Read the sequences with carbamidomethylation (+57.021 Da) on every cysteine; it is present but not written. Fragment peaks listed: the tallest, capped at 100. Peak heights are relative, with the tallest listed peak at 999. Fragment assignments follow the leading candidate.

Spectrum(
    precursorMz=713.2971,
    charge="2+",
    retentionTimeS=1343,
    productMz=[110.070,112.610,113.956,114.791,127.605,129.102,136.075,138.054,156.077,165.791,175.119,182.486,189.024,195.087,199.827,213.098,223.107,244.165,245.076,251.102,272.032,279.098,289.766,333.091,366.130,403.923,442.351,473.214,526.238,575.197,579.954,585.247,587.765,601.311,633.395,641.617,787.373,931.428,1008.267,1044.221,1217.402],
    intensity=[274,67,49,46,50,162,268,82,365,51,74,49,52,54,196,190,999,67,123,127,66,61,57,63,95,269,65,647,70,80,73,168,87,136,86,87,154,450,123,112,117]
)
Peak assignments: 156.077 is y1 +H; 213.098 is y2 +G; 473.214 is y4 +PY; 601.311 is y5 +K; 787.373 is y7 +GE; 931.428 is y9 +GS; 251.102 is b2 +SY; 366.130 is b3 +D; 195.087 is y2-H2O; 223.107 is a2; 245.076 is DE internal; 279.098 is YD internal; 110.070 is immonium H; 136.075 is immonium Y
Match: SYDEGSGEKPYGH (very high, 99%)
Monoisotopic mass: 1424.5844 Da; Mass error: -3.4 ppm; Explained intensity: 61%; Backbone bonds with an ion: 8 of 12; Species: Schistosoma mansoni; Measured neutral mass: 1424.580 Da

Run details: Derived from Schistosoma mansoni. The digestion used trypsin. MS/MS acquired on Q Exactive HF.